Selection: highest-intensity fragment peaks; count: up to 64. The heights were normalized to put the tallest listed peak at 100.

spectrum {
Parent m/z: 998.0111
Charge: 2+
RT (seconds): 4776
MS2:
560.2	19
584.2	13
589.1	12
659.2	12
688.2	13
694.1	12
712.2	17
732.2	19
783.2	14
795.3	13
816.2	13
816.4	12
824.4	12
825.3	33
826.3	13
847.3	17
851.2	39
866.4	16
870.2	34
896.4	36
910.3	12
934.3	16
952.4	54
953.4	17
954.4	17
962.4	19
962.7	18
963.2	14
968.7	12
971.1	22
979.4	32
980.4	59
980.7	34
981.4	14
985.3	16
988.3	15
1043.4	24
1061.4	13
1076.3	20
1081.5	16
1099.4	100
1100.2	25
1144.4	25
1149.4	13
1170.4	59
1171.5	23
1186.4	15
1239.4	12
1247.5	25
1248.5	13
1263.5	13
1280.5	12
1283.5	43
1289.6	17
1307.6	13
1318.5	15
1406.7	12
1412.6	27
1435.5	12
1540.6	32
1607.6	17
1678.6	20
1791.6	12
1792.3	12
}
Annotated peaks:
* 560.2 = y6
* 688.2 = y7
* 694.1 = b8-18
* 712.2 = b8
* 825.3 = b9
* 826.3 = b9 13C
* 851.2 = y8
* 870.2 = y17^2
* 896.4 = b10
* 934.3 = y9-18
* 952.4 = y9
* 953.4 = y9 13C
* 962.4 = y19^2
* 1043.4 = b11
* 1099.4 = y10
* 1144.4 = b12
* 1170.4 = y11
* 1171.5 = y11 13C
* 1283.5 = y12
* 1289.6 = b13-18
* 1307.6 = b13
* 1412.6 = y13
* 1435.5 = b14
* 1540.6 = y15
* 1607.6 = b16
* 1678.6 = b17
Candidate sequences: {"ALAAQGAELAFTYQGDALGK": "high"}
Modified residues: none | Explained intensity: 53% | Cleavages seen: 13 of 19 | Precursor neutral mass: 1994.008 Da

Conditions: Sample species: Rhizobium cf. leguminosarum. Sample details: material: whole cell lysate; treatment: sulfoquinovose. The digesting enzyme was trypsin. Instrument: LTQ Orbitrap Elite (fragmentation by CID). Fragment masses are of low resolution, good to about 0.5 m/z.